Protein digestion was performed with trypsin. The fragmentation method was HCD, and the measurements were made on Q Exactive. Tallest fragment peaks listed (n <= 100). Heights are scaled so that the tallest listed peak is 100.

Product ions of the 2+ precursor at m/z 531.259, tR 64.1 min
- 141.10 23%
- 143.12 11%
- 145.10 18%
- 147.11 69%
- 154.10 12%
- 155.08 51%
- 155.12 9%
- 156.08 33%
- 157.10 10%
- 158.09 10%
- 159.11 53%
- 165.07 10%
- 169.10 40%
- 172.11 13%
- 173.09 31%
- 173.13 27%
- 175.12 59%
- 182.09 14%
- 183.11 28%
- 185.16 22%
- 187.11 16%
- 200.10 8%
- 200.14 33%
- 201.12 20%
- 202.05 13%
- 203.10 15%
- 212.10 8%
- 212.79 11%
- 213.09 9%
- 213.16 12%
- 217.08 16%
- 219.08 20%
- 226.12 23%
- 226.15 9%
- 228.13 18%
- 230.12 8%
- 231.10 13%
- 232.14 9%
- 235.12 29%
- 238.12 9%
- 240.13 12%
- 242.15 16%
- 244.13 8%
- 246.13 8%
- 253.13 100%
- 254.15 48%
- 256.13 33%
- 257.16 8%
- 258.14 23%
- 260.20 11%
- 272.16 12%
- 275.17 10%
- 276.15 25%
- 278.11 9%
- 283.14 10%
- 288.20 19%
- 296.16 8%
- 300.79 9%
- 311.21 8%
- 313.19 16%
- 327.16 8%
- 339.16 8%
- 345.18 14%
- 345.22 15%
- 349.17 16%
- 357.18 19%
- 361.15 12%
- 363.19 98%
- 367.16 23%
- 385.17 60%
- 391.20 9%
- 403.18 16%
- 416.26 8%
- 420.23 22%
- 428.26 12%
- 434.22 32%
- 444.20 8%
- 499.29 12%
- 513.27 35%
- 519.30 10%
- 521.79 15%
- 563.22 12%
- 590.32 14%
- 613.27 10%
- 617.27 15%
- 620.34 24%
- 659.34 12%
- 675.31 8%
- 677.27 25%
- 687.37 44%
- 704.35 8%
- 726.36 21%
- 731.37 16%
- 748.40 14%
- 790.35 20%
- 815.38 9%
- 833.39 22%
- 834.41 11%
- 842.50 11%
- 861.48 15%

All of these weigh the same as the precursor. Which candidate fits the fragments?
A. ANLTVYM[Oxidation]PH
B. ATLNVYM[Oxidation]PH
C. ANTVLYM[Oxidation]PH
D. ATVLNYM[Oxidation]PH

Option D.

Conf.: very strong, 99%
Labelled peaks: 156.08: y1 | 253.13: y2 | 563.22: y4 | 677.27: y5 | 790.35: y6 | 173.09: b2 | 272.16: b3 | 499.29: b5 | 235.12: y2-H2O | 613.27: y5-CH4SO | 726.36: y6-CH4SO | 155.08: b2-H2O | 254.15: b3-H2O | 145.10: a2